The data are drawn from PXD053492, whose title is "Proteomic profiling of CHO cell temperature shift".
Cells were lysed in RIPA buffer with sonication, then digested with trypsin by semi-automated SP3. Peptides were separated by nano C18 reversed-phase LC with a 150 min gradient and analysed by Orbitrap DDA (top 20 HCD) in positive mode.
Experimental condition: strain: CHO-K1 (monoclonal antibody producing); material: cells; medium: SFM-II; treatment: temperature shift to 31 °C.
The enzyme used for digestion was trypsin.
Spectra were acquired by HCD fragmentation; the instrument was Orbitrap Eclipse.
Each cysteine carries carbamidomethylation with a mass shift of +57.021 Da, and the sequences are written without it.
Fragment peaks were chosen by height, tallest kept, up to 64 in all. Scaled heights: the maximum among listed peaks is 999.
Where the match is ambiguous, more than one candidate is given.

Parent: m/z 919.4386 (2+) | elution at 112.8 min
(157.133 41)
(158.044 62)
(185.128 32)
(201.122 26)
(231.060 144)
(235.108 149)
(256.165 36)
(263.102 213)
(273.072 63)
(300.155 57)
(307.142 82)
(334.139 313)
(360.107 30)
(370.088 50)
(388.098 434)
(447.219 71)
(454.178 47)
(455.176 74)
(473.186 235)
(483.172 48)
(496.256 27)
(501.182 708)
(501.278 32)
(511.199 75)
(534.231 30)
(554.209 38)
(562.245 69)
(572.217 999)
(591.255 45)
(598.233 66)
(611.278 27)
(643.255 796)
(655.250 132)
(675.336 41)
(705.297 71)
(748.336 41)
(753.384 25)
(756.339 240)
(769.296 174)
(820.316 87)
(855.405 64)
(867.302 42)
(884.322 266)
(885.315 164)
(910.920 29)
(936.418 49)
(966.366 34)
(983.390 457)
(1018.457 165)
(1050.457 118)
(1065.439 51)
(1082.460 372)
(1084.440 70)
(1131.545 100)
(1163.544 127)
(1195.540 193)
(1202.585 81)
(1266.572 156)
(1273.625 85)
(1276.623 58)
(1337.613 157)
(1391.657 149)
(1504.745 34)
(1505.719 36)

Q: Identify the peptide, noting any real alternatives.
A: DFAIDIINSTHDYWK
Probability: 0.99

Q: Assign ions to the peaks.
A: a(2)+ (235.108); b(2)+ (263.102); b(3)+ (334.139); b(4)+ (447.219); y(3)+ (496.256); b(5)+ (562.245); y(4)+ (611.278); b(6)+ (675.336); y(5)+ (748.336); prec-NH3++ (910.920); y(7)+ (936.418); y(8)+ (1050.457); y(9)+ (1163.544); y(10)+ (1276.623); y(11)+ (1391.657); y(12)+ (1504.745); b(13)+ (1505.719)

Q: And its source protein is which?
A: inorganic diphosphatase (I79_006047, G3H6S8), residues 196 to 210; number of other genes with the same peptide: 1.

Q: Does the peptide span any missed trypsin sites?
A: None.

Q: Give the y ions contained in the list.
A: y3, y4, y5, y7, y8, y9, y10, y11 and y12.

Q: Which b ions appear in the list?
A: b2, b3, b4, b5, b6 and b13.